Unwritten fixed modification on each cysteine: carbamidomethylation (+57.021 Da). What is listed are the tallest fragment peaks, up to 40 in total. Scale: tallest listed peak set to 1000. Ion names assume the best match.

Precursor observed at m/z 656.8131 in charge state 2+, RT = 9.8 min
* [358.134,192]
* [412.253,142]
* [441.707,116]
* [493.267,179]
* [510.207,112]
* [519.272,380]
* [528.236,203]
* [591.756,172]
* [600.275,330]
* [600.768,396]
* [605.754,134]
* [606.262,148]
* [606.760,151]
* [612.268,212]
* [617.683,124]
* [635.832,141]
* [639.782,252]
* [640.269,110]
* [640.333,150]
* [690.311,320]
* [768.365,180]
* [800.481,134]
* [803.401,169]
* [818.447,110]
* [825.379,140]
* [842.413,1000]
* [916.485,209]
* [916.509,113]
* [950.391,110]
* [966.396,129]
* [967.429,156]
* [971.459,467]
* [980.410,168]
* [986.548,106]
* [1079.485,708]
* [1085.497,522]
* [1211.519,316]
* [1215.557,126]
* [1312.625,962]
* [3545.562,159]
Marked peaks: y7 (842.413), precursor (1312.625), b9 (1079.485), y9 (1085.497), y8 (971.459), y5 (519.272), y10^2 (600.275), internal NNE (358.134), y10-NH3^2 (591.756), b8 (980.410), y7-NH3 (825.379), internal WHDA (510.207), b5-NH3 (640.269)
Top candidate: INNEWHDAVSK
ID confidence: 99%
Alternative assignments: none in contention
Chemical formula: C57H85N17O19 | Monoisotopic mass: 1311.6208 Da | Error: -6.9 ppm | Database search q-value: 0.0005 | Peptide ends: one end was not made by the enzyme | Stretches of unproven order: W5-H6, D7-A8, S10-K11

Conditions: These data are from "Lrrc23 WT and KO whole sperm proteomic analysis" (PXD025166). Sample species: Mus musculus. The study asks how loss of LRRC23, a protein needed to stabilise the sperm axoneme, changes the sperm proteome. Whole sperm from Lrrc23 wild-type and knockout mice were compared by label-free proteomics, one run per genotype. Sample conditions: material: sperm; genotype: wild type; extract: urea lysate, trypsin digest. Digestion: trypsin. Note that the instrument was timsTOF Pro.